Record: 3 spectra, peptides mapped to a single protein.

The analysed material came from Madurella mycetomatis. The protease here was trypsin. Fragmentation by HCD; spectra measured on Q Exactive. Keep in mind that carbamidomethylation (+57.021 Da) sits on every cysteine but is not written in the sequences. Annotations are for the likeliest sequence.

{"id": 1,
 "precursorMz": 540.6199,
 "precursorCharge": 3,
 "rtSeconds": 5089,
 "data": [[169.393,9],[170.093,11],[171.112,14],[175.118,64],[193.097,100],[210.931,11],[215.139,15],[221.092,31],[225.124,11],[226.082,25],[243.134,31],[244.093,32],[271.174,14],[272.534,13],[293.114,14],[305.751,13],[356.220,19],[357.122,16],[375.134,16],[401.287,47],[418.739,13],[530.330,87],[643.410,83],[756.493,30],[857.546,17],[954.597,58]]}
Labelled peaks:
175.118 y1
193.097 a2
215.139 internal TL
221.092 b2
225.124 internal LE-18
226.082 internal EN-18
243.134 internal LE
244.093 internal EN
271.174 y2-17
293.114 internal YE
356.220 internal LLE
357.122 internal ENM-18
375.134 internal ENM
401.287 y3
530.330 y4
643.410 y5
756.493 y6
857.546 y7
954.597 y8
Peptide: GYENMAPTLLELIR, 0.99

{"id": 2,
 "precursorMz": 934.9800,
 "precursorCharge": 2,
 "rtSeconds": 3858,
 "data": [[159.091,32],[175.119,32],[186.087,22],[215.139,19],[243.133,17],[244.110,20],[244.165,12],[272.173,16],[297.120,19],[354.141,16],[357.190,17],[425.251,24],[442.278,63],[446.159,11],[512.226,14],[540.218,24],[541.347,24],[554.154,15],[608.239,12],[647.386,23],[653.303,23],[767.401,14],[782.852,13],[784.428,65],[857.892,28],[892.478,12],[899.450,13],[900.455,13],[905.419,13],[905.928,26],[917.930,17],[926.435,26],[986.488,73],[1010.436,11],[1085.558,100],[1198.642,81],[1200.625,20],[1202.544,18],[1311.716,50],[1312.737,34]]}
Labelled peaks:
159.091 immonium W
175.119 y1
186.087 internal GQ
244.110 internal GW
297.120 b3-18
354.141 b4-18
357.190 internal GWL
425.251 y4-17
442.278 y4
540.218 b5-18
541.347 y5
653.303 b6-18
767.401 y7-17
784.428 y7
899.450 y8
900.455 y8 isotope
986.488 y9
1085.558 y10
1198.642 y11
1311.716 y12
Peptide: EGQGWLIVSDNEVPVAR, 0.99

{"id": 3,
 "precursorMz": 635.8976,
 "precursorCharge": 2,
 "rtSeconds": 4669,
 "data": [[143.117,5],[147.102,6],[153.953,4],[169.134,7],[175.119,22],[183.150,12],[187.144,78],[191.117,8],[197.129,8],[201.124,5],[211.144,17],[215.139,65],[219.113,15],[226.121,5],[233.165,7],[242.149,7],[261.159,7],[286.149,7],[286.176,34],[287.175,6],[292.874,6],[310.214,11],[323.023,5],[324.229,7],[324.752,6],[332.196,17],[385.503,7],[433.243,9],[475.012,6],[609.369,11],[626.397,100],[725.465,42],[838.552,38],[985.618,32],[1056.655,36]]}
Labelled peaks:
175.119 y1
183.150 internal PI-28
187.144 a2
191.117 internal AF-28
197.129 b2-18
211.144 internal PI
215.139 b2
219.113 internal AF
233.165 internal FL-28
242.149 internal IQ
261.159 internal FL
286.149 y2-17
286.176 b3
310.214 internal LVP
324.229 internal PII
332.196 internal LAF
433.243 b4
609.369 y5-17
626.397 y5
725.465 y6
838.552 y7
985.618 y8
1056.655 y9
Peptide: TLAFLVPIIQR, 0.99

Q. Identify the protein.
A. ATP-dependent RNA helicase (MMYC01_207584, A0A175VVP9).

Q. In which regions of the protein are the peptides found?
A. TLAFLVPIIQR (130-140), GYENMAPTLLELIR (325-338), EGQGWLIVSDNEVPVAR (455-471).

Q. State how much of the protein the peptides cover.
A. Covered: 42 of 631 residues = 7%.